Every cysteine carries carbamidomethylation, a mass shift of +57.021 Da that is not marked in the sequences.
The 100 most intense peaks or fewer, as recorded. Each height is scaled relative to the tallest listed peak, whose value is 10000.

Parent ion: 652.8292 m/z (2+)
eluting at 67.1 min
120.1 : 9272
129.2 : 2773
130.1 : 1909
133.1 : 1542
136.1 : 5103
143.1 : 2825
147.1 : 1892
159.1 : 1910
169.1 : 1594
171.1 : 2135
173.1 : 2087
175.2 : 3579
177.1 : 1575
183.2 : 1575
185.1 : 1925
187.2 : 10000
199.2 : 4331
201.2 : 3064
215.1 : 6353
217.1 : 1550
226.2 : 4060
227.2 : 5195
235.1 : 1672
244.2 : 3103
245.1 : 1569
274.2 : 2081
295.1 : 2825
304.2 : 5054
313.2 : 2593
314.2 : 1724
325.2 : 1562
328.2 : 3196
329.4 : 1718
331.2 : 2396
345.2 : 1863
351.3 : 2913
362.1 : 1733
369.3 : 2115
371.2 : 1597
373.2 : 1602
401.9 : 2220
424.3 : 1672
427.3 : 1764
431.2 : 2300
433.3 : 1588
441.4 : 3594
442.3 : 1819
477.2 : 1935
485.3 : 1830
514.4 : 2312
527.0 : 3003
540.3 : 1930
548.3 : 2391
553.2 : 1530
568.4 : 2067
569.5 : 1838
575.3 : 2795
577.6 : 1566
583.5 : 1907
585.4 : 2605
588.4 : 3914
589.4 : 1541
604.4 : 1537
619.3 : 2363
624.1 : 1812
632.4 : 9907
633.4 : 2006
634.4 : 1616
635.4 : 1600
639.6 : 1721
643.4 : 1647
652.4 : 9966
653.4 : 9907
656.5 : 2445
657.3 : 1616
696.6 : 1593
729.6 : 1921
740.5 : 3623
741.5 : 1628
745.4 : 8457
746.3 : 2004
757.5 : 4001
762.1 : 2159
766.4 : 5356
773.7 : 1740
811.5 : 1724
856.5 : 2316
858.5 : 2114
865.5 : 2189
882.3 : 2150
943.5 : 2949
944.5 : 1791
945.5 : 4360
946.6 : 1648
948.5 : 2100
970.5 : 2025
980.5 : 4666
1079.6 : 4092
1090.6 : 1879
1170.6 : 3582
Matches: {"DVFSVTAAYFGK": "99%"}
Modified residues: none
Share of listed intensity explained: 23%
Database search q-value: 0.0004
Protein match: Uncharacterized protein (A0A913XIC3)
Protein positions: 709-720
Residues whose order the peaks leave open: D1-V2, F10-G11
Fragment assignments:
147.1 y1 +K
351.3 y3 +FG
514.4 y4 +Y
585.4 y5 +A
656.5 y6 +A
757.5 y7 +T
856.5 y8 +V
943.5 y9 +S
1090.6 y10 +F
215.1 b2 +DV
362.1 b3 +F
548.3 b5 +SV
129.2 y1-H2O
431.2 b4-H2O
187.2 a2
120.1 imm(F)
136.1 imm(Y)
944.5 y9 13C

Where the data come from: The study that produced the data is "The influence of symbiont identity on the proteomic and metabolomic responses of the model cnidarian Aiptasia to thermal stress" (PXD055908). Biological source: Exaiptasia diaphana. The sample: material: host tissue fraction (symbionts removed). Proteins were subjected to digestion with trypsin. How were the spectra acquired? On Orbitrap Fusion Lumos, using HCD. Fragment masses are of low resolution, good to about 0.5 m/z.